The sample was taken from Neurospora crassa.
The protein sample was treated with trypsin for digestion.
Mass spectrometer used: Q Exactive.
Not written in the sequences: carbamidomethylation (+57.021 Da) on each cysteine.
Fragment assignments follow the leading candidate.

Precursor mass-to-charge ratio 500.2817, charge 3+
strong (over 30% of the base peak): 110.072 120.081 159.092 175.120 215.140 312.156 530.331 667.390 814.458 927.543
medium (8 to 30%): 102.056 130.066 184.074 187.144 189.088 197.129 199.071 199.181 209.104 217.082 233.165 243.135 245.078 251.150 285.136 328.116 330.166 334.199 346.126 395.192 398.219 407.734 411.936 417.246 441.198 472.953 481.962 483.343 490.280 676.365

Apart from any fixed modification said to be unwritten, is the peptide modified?
No modifications to list.

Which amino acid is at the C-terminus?
Arginine (R).

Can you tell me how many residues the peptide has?
Residues: 12.

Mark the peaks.
- 175.120: y1 +R
- 417.246: y3 +IE
- 530.331: y4 +L
- 667.390: y5 +H
- 334.199: y5++
- 814.458: y6 +F
- 407.734: y6++
- 927.543: y7 +I
- 243.135: b2 +LE
- 441.198: b4-H2O
- 215.140: a2
- 330.166: a3
- 189.088: internal DT-CO
- 199.071: internal DT-H2O
- 217.082: internal DT
- 245.078: internal ED
- 251.150: internal HL
- 285.136: internal FH
- 328.116: internal EDT-H2O
- 346.126: internal EDT
- 398.219: internal IFH
- 102.056: E immonium
- 110.072: H immonium
- 120.081: F immonium

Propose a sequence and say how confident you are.
1. LEDTIIFHLIER, 0.99

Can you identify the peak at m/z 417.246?
m/z 417.246 represents y3, namely the last 3 residues (IER), charge 1+.

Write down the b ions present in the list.
b2.

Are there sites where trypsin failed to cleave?
Count: 0.

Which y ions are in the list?
y1, y3, y4, y5, y6 and y7.